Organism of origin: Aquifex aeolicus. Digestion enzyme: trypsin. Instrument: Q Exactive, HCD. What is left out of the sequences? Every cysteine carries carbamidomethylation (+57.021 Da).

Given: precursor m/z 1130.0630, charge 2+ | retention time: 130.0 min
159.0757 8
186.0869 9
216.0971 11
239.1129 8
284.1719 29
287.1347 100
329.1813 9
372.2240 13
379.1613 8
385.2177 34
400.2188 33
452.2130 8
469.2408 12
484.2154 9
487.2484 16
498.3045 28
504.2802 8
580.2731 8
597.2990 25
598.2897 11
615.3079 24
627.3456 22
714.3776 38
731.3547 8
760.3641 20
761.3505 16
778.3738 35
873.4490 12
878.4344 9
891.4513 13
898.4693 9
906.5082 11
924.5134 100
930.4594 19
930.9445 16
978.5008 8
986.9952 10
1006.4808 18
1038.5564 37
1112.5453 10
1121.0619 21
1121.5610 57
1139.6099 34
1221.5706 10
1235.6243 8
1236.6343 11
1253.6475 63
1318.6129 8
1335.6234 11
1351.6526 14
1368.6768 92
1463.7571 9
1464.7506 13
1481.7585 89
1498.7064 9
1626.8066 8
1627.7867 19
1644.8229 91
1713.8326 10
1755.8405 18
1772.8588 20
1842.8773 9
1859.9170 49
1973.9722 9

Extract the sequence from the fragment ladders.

Neutral precursor mass: 2258.111 Da, from m/z 1130.0630 at charge 2+.

y series, read from the C-terminus, beginning at water plus a proton (19.018):
y2 284.1719: +265.1541 = tentatively H + K, order unknown
y3 385.2177: +101.0458 = T
y4 498.3045: +113.0868 = L/I
y5 627.3456: +129.0411 = E
y6 714.3776: +87.0320 = S
y8 924.5134: +210.1358 = tentatively L/I + P, order unknown
y9 1038.5564: +114.0430 = N
y10 1139.6099: +101.0535 = T
y11 1253.6475: +114.0376 = N
y12 1368.6768: +115.0293 = D
y13 1481.7585: +113.0817 = L/I
y14 1644.8229: +163.0644 = Y
y16 1859.9170: +215.0941 = tentatively N + T, or Q + S, order unknown
Step from the last y ion to MH+: 399.20 = a stretch of undetermined residues

b ladder, starting at 1.007 for a proton, read from the N-terminus:
b2 159.0757: +158.0684 = tentatively A + S, or G + T, order unknown
b3 287.1347: +128.0590 = Q
b4 400.2188: +113.0841 = L/I
b5 487.2484: +87.0296 = S
b6 615.3079: +128.0595 = Q
b7 778.3738: +163.0659 = Y
b8 891.4513: +113.0775 = L/I
b9 1006.4808: +115.0295 = D
b11 1221.5706: +215.0898 = tentatively N + T, or Q + S, order unknown
b12 1335.6234: +114.0528 = N

Result: {158.0684}QLSQYLDNTN{210.1358}SELT{265.1541}, incomplete where a mass is shown. Any L could be I.

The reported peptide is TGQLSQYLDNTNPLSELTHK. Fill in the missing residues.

TG accounts for the 158.0684 gap (calc. 158.069).
PL accounts for the 210.1358 gap (calc. 210.137).
HK accounts for the 265.1541 gap (calc. 265.154).
The peptide's calculated mass is 2258.118 Da.

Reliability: 99%
What each peak is:
y2+ 284.1719
y3+ 385.2177
y4+ 498.3045
y5+ 627.3456
y6+ 714.3776
y8+ 924.5134
y9+ 1038.5564
y10+ 1139.6099
y11+ 1253.6475
y12+ 1368.6768
y13+ 1481.7585
y14+ 1644.8229
y15+ 1772.8588
y16+ 1859.9170
y16++ 930.4594
y17++ 986.9952
b2+ 159.0757
b3+ 287.1347
b4+ 400.2188
b5+ 487.2484
b6+ 615.3079
b7+ 778.3738
b8+ 891.4513
b9+ 1006.4808
b11+ 1221.5706
b12+ 1335.6234
y8-H2O+ 906.5082
y11-H2O+ 1235.6243
y11-NH3+ 1236.6343
y12-NH3+ 1351.6526
y13-H2O+ 1463.7571
y14-H2O+ 1626.8066
y14-NH3+ 1627.7867
y15-NH3+ 1755.8405
y15-NH3++ 878.4344
y16-NH3+ 1842.8773
y17-NH3++ 978.5008
b5-H2O+ 469.2408
b6-H2O+ 597.2990
b6-NH3+ 598.2897
b7-H2O+ 760.3641
b7-NH3+ 761.3505
b8-H2O+ 873.4490
a4+ 372.2240
precursor-H2O++ 1121.0619
precursor-NH3++ 1121.5610
internal GQ 186.0869
internal SQ 216.0971
internal TH 239.1129
internal QLS 329.1813
internal SQY 379.1613
y13-H2O+ 13C 1464.7506